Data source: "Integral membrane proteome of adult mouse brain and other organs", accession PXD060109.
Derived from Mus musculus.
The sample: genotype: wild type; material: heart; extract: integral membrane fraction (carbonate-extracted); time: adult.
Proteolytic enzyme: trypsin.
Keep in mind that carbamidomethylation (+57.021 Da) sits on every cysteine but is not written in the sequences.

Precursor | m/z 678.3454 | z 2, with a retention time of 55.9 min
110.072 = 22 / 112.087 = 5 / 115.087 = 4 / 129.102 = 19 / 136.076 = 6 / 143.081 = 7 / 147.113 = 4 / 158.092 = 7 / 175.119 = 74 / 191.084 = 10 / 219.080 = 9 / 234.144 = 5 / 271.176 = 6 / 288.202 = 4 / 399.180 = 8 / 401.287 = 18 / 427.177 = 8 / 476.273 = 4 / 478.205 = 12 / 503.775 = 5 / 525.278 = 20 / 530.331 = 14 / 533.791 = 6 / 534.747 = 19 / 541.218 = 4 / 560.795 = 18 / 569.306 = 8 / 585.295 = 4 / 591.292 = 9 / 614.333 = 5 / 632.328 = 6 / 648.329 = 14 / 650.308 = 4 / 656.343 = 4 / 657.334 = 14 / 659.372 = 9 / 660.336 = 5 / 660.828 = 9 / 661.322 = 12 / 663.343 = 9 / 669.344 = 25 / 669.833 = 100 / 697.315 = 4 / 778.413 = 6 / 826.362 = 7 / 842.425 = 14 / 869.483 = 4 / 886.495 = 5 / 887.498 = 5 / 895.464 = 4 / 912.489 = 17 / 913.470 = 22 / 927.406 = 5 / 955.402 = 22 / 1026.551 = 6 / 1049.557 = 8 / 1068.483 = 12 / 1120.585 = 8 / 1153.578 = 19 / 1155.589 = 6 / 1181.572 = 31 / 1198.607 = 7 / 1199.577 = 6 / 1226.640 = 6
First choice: SMAHNREELLR - near certain
Chemical formula: C55H94N20O18S
Cleavages seen: 9 of 10
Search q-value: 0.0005
Protein match: Band 3 anion transport protein (Slc4a1, P04919)
Species: Mus musculus
Cleavage: one end was not made by the enzyme
Residues whose order the peaks leave open: S1-M2
Identified fragments: 669.833 is parent-NH3^2, 175.119 is y(1), 1181.572 is b(10), 669.344 is parent-H2O^2, 110.072 is immonium H, 955.402 is b(8), 525.278 is y(8)-NH3^2, 1153.578 is a(10), 534.747 is b(9)^2, 401.287 is y(3), 560.795 is y(9)-NH3^2, 912.489 is y(7)-NH3, 530.331 is y(4), 478.205 is b(8)^2, 1068.483 is b(9), 191.084 is a(2), 219.080 is b(2), 659.372 is y(5), 591.292 is b(10)^2, 1049.557 is y(8)-NH3, 427.177 is b(4), 399.180 is a(4), 1120.585 is y(9)-NH3, 569.306 is y(9)^2, 158.092 is y(1)-NH3, 826.362 is b(7), 533.791 is y(8)^2, 271.176 is y(2)-NH3, 112.087 is immonium R-NH3, 927.406 is a(8), 541.218 is b(5), 697.315 is b(6), 288.202 is y(2)